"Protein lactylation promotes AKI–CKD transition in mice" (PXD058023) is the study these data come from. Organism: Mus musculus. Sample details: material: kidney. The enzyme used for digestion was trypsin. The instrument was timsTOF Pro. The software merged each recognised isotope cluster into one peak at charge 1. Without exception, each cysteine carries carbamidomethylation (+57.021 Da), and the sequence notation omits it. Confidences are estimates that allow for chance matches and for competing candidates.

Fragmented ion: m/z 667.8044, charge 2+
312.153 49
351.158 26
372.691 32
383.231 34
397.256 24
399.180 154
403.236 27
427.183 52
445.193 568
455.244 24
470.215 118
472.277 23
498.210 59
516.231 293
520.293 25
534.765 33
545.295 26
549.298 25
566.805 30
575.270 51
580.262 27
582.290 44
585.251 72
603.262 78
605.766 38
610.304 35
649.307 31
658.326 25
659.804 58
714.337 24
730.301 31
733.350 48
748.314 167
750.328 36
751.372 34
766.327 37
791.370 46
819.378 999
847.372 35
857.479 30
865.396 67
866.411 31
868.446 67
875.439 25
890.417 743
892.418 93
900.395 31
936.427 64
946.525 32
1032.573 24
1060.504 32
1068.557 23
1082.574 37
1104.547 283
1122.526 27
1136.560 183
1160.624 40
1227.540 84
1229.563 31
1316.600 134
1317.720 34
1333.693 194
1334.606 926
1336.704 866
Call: DDK(+86.04)ASYVAWGH
Match probability: 0.90
Modifications: hydroxyisobutyrylation on K3
From protein: Omega-amidase NIT2 (Nit2, Q9JHW2)
Specificity: one end was not made by the enzyme
Order not shown by the fragments: G10-H11
Fragment assignments:
312.153 49 unassigned
351.158 26 unassigned
372.691 32 unassigned
383.231 34 unassigned
397.256 24 unassigned
399.180 154 y3
403.236 27 unassigned
427.183 52 b3-H2O
445.193 568 b3
455.244 24 unassigned
470.215 118 y4
472.277 23 unassigned
498.210 59 unassigned
516.231 293 b4
520.293 25 unassigned
534.765 33 unassigned
545.295 26 unassigned
549.298 25 unassigned
566.805 30 unassigned
575.270 51 a5
580.262 27 unassigned
582.290 44 unassigned
585.251 72 b5-H2O
603.262 78 b5
605.766 38 unassigned
610.304 35 unassigned
649.307 31 unassigned
658.326 25 unassigned
659.804 58 unassigned
714.337 24 unassigned
730.301 31 unassigned
733.350 48 unassigned
748.314 167 b6-H2O
750.328 36 unassigned
751.372 34 unassigned
766.327 37 b6
791.370 46 unassigned
819.378 999 y7
847.372 35 unassigned
857.479 30 unassigned
865.396 67 b7
866.411 31 unassigned
868.446 67 unassigned
875.439 25 unassigned
890.417 743 y8
892.418 93 unassigned
900.395 31 unassigned
936.427 64 b8
946.525 32 unassigned
1032.573 24 unassigned
1060.504 32 unassigned
1068.557 23 unassigned
1082.574 37 unassigned
1104.547 283 y9
1122.526 27 b9
1136.560 183 unassigned
1160.624 40 unassigned
1227.540 84 unassigned
1229.563 31 unassigned
1316.600 134 unassigned
1317.720 34 unassigned
1333.693 194 unassigned
1334.606 926 prec
1336.704 866 unassigned